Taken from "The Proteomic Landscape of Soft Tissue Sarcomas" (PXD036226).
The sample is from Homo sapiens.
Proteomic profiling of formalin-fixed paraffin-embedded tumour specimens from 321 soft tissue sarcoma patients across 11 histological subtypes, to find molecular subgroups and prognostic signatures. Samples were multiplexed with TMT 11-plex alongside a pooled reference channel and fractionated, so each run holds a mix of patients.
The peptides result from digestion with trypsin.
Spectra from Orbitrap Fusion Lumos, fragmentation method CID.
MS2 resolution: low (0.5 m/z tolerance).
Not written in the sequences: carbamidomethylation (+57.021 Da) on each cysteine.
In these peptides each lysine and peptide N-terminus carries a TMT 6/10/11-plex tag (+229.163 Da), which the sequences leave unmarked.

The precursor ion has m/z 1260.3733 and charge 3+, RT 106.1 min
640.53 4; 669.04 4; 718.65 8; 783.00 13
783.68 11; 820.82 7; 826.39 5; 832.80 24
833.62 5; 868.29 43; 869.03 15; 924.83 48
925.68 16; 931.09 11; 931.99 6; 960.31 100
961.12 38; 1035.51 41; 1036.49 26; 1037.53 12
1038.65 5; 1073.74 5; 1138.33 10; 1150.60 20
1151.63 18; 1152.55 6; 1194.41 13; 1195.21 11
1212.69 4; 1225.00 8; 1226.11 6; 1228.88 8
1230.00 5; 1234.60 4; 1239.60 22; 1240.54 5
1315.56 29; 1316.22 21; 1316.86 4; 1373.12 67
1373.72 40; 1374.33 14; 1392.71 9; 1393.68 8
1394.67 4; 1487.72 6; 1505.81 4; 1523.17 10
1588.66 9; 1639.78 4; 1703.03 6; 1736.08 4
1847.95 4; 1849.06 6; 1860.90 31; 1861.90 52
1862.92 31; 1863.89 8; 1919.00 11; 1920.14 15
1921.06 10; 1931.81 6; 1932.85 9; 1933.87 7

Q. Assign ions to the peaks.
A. 1035.51 -> y7 | 1150.60 -> y8 | 1392.71 -> y10 | 1505.81 -> y11 | 1860.90 -> y14 | 931.09 -> y14 2+ | 1931.81 -> y15 | 640.53 -> b8 2+ | 669.04 -> b9 2+ | 718.65 -> b10 2+ | 783.00 -> b11 2+ | 832.80 -> b12 2+ | 868.29 -> b13 2+ | 1847.95 -> b14 | 924.83 -> b14 2+ | 1919.00 -> b15 | 960.31 -> b15 2+ | 1194.41 -> b19 2+ | 1315.56 -> b21 2+ | 1373.12 -> b22 2+ | 1487.72 -> y11-H2O | 1036.49 -> y7 iso1 | 1393.68 -> y10 iso1 | 1920.14 -> b15 iso1 | 1932.85 -> y15 iso1

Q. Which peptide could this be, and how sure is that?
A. KGPAPELQGVEVALAPEELELDPMAMTQK (0.99)

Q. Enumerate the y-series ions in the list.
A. y7, y8, y10, y11, y14 and y15.